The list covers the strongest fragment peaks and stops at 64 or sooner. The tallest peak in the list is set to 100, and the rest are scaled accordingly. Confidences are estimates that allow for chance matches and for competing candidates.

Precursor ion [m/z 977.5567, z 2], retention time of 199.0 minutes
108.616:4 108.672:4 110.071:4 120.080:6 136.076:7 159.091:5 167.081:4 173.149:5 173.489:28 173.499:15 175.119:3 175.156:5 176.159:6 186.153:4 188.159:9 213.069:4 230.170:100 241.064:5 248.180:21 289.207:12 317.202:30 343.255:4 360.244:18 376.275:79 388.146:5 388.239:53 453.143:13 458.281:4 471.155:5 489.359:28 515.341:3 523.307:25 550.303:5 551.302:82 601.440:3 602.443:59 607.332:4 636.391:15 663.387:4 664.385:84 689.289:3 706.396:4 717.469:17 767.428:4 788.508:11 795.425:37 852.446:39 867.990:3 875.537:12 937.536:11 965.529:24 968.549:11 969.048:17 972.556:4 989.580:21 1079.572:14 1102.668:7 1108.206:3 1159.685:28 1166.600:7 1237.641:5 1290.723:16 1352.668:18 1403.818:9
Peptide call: (tmt)-SAYLMGLNSADLLK(tmt), secure
Molecular formula: C82[13C]8H150N18[15N]2O25S | Monoisotopic mass: 1953.1011 Da | Error: -1.1 ppm | Share of listed intensity explained: 83% | Order not shown by the fragments: none
Explained peaks:
| m/z | ion |
|---|---|
| 376.28 | y1 |
| 489.36 | y2 |
| 602.44 | y3 |
| 717.47 | y4 |
| 788.51 | y5 |
| 875.54 | y6 |
| 989.58 | y7 |
| 1102.67 | y8 |
| 1159.69 | y9 |
| 1290.72 | y10 |
| 1403.82 | y11 |
| 317.20 | b1 |
| 388.24 | b2 |
| 551.30 | b3 |
| 664.39 | b4 |
| 795.43 | b5 |
| 852.45 | b6 |
| 965.53 | b7 |
| 1079.57 | b8 |
| 1166.60 | b9 |
| 1237.64 | b10 |
| 1352.67 | b11 |
| 972.56 | y7-NH3 |
| 289.21 | a1 |
| 360.24 | a2 |
| 523.31 | a3 |
| 636.39 | a4 |
| 767.43 | a5 |
| 937.54 | a7 |
| 968.55 | p-H2O++ |
| 969.05 | p-NH3++ |
| 388.15 | int. NSAD |
| 136.08 | imm. Y |
| 230.17 | tag ion |

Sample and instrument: The material is from Sus scrofa domesticus. The peptides result from digestion with trypsin. For these measurements the instrument was Orbitrap Fusion and fragmentation was done by HCD.